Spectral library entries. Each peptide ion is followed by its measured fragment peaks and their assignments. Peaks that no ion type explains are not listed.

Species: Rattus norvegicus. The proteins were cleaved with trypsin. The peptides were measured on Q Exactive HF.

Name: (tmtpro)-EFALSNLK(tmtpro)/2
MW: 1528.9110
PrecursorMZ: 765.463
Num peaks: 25
120.081 3 F immonium
305.215 9 tag ion
406.262 3 a1
434.257 16 b1
451.320 19 y1
553.330 3 a2
564.404 8 y2
581.326 13 b2
624.368 5 a3
652.363 28 b3
661.422 1 y3-NH3
678.448 7 y3
747.469 2 y4-H2O
756.459 3 parent-H2O++
834.469 2 b5-H2O
852.479 9 b5
878.564 9 y5
938.530 2 a6
948.513 4 b6-H2O
949.600 7 y6
966.522 18 b6
1051.611 2 a7
1079.606 10 b7
1096.672 8 y7
1529.916 100 parent
Posterior probability: 99%

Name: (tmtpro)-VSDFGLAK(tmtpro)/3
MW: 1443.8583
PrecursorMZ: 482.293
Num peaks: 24
120.081 96 F immonium
143.118 9 internal GL-CO
157.134 3 internal LA-CO
171.113 3 internal GL
185.128 1 internal LA
305.214 11 tag ion
376.288 4 a1
404.283 15 b1
451.320 92 y1
473.305 2 b2-H2O
491.315 5 b2
504.346 1 y2-H2O
522.357 73 y2
588.331 3 b3-H2O
606.342 78 b3
635.441 5 y3
692.462 6 y4
725.415 5 a4
753.410 17 b4
782.436 3 a5
792.421 4 b5-H2O
810.431 100 b5
895.517 2 a6
923.516 3 b6
Posterior probability: 99%